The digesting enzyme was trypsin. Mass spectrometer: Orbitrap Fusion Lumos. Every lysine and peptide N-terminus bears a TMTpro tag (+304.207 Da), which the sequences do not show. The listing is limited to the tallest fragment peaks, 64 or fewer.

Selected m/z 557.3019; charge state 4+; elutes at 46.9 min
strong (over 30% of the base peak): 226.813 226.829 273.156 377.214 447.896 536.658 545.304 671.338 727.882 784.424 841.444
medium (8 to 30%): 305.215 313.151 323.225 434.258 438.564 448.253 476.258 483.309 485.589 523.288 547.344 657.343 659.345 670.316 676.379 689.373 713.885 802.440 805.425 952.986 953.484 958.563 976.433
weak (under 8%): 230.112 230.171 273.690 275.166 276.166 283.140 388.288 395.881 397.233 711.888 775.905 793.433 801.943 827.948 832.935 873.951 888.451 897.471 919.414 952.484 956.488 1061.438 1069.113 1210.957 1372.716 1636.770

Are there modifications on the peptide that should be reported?
No modifications to list.

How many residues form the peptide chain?
16 residues.

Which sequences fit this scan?
ELEEHNRELLNPATTR [0.99]

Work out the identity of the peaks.
273.156 [y5(2+)], 276.166 [y2], 283.140 [internal-NPA], 305.215 [cleaved tag], 377.214 [y3], 434.258 [b1], 447.896 [b8(3+)], 448.253 [y4], 485.589 [b9(3+)], 523.288 [b10(3+)], 545.304 [y5], 547.344 [b2], 659.345 [y6], 671.338 [b8(2+)], 676.379 [b3], 727.882 [b9(2+)], 775.905 [y13(2+)], 784.424 [b10(2+)], 805.425 [b4], 832.935 [b11-NH3(2+)], 841.444 [b11(2+)], 888.451 [y15-NH3(2+)]

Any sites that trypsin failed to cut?
Missed sites: 1, after R7.

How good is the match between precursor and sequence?
From the calculated m/z, 557.3004, an error of +2.7 ppm follows.